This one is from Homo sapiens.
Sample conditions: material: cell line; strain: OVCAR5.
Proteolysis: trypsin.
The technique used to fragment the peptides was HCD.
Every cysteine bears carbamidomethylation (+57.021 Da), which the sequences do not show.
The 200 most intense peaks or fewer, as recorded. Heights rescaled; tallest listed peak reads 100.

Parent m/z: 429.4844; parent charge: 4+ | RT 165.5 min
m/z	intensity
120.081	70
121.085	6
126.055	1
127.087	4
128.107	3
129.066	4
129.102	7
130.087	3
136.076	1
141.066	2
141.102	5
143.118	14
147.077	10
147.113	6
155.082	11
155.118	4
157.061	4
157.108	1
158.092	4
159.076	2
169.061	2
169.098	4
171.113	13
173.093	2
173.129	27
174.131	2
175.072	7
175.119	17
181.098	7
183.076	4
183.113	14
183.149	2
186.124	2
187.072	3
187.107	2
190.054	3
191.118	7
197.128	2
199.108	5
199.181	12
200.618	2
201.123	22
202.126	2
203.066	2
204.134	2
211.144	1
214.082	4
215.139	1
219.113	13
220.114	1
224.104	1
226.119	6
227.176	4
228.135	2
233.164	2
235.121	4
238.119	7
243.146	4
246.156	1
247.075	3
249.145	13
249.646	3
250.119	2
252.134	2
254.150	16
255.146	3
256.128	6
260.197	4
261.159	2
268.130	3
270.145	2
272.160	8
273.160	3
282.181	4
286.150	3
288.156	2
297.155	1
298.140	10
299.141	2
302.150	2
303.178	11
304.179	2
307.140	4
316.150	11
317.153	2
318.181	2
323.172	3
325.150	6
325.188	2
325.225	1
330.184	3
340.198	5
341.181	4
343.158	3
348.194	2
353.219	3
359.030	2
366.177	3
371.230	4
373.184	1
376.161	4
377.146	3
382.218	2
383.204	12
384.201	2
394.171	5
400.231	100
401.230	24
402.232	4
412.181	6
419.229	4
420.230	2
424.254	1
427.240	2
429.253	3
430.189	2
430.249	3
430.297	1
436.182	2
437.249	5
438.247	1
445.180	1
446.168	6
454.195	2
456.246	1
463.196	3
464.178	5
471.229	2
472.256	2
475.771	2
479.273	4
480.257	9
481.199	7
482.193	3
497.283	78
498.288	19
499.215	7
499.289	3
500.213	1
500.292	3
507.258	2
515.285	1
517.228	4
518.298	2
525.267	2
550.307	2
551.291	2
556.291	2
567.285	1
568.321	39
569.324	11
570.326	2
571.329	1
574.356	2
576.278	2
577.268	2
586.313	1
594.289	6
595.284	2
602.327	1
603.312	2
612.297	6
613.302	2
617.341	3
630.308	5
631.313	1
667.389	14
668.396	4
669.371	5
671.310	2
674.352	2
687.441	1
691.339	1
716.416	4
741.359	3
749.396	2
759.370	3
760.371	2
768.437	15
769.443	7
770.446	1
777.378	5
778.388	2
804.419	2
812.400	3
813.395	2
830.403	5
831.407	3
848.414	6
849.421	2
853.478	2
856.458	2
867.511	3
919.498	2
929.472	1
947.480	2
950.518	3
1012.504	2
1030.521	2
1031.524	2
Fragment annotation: F immonium 120.081, F immonium M+1 121.085, GP-CO internal 127.087, GA internal 129.066, AP-CO internal 141.102, AV-CO internal 143.118, a2 147.077, GP internal 155.082, b2-H2O 157.061, y1-H2O 157.108, y1-NH3 158.092, AP internal 169.098, AV internal 171.113, SL-CO internal 173.129, SL-CO internal M+1 174.131, b2 175.072, y1 175.119, PT-H2O internal 181.098, SL-H2O internal 183.113, FA-CO internal 191.118, PT internal 199.108, y4++ 200.618, SL internal 201.123, SL internal M+1 202.126, b3-H2O 214.082, FA internal 219.113, FA internal M+1 220.114, PGA internal 226.119, LF-CO internal 233.164, GPT-H2O internal 238.119, y2 246.156, y5++ 249.145, y5++ M+1 249.646, PPG internal 252.134, AVT-H2O internal 254.150, GPT internal 256.128, LF internal 261.159, AVT internal 272.160, y3-NH3 286.150, y3 303.178, y3 M+1 304.179, FAV internal 318.181, APPG internal 323.172, SLF-H2O internal 330.184, SLF internal 348.194, AVTV internal 371.230, y4-H2O 382.218, y4-NH3 383.204, y4 400.231, y4 M+1 401.230, y4 M+2 402.232, b5-H2O 412.181, SLFA internal 419.229, SLFA internal M+1 420.230, y5-NH3 480.257, y5 497.283, y5 M+1 498.288, b6-H2O 499.215, y5 M+2 499.289, b6 517.228, y6-NH3 551.291, y6 568.321, y6 M+1 569.324, y6 M+2 570.326, b7-H2O 612.297, b7-H2O M+1 613.302, b7 630.308, b7 M+1 631.313, y7 667.389, y7 M+1 668.396, b8-H2O 759.370, b8-H2O M+1 760.371, y8 768.437, y8 M+1 769.443, y8 M+2 770.446, b8 777.378, b8 M+1 778.388, b9-H2O 830.403, b9-H2O M+1 831.407, b9 848.414, b9 M+1 849.421, y9 867.511, b10-H2O 929.472, b10 947.480, b11-H2O 1030.521, b11-H2O M+1 1031.524
Likeliest peptide: SSGPTSLFAVTVAPPGAR, near certain
Mods: none
Monoisotopic mass: 1713.9050 Da
Precursor mass error: +2.0 ppm
Bonds covered: 13 of 17
Organism: Homo sapiens